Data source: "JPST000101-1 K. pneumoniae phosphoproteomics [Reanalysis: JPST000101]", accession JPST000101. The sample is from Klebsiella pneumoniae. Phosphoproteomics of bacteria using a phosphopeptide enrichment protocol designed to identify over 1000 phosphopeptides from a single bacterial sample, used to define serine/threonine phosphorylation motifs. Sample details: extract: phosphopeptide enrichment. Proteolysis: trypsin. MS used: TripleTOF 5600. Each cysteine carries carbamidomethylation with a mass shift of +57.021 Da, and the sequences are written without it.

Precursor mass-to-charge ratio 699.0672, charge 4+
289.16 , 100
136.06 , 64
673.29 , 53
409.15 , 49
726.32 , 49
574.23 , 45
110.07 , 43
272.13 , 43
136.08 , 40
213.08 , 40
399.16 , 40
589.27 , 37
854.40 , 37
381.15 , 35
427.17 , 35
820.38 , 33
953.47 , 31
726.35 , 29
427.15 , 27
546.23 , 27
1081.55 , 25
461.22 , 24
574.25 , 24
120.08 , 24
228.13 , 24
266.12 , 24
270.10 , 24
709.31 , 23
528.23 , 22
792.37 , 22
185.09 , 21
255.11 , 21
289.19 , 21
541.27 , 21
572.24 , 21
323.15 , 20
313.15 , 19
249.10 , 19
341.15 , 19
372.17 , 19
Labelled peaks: 110.07 -> imm. H | 120.08 -> imm. F | 136.08 -> imm. Y | 185.09 -> internal SP | 228.13 -> internal VQ | 272.13 -> y2-NH3 | 289.16 -> y2 | 323.15 -> internal HQG | 341.15 -> internal PDGA | 409.15 -> b4-H2O | 427.17 -> b4 | 461.22 -> y4 | 541.27 -> y10(2+) | 546.23 -> a5 | 572.24 -> y5-NH3 | 574.23 -> b5 | 589.27 -> y5 | 673.29 -> b6 | 709.31 -> y6-NH3 | 726.32 -> y6 | 792.37 -> a7 | 820.38 -> b7 | 854.40 -> y7 | 953.47 -> y8
Candidate: SDSHFVFYNNTTSPDGAVQHQGDNR, 90%
Mods: none
Formula: C118H169N37O43
Monoisotopic mass: 2792.2175 Da
Error: +7.9 ppm
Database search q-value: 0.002
Source protein: Chemical-damaging agent resistance protein C (terE, A0A2U8T1Z9)
Protein positions: 56-80
Measured neutral mass: 2792.240 Da
Residues the ladder does not order: S1-H4, Y8-D15, G16-A17, G22-D23, N24-R25